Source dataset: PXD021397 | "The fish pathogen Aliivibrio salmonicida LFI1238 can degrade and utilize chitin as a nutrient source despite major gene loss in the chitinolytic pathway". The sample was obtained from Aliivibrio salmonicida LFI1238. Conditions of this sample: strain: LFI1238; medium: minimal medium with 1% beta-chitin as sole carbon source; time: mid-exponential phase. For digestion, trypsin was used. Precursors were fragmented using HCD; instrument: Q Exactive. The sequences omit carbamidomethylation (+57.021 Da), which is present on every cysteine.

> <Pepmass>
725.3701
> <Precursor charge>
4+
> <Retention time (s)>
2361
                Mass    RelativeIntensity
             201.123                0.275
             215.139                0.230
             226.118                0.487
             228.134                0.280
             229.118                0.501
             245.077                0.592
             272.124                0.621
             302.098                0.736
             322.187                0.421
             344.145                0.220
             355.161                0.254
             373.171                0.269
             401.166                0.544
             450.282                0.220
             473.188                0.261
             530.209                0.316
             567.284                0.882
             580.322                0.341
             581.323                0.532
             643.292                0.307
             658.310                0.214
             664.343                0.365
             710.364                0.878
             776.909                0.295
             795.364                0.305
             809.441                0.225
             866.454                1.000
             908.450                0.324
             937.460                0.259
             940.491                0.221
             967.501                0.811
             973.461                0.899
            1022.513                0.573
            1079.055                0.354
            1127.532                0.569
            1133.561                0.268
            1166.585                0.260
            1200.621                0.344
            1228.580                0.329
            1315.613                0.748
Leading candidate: VGDEVEIIGIKETTVSTCTGVEMFRK [99%]
Modifications: only the fixed ones; Theoretical neutral mass: 2897.4514 Da; Matched intensity: 61%; Cleavages seen: 14 of 25; Precursor neutral mass: 2897.451 Da
Annotated peaks:
mz,ion
201.123,int TV
229.118,int EV
245.077,int DE
272.124,b_3
302.098,int GDE
344.145,int DEV
373.171,a_4
401.166,b_4
450.282,y_3
473.188,int DEVE
581.323,y_4
658.310,y_11 2+
710.364,y_5
809.441,y_6
866.454,y_7
937.460,y_16 2+
967.501,y_8
1022.513,y_18 2+
1079.055,y_19 2+
1127.532,y_9
1228.580,y_10
1315.613,y_11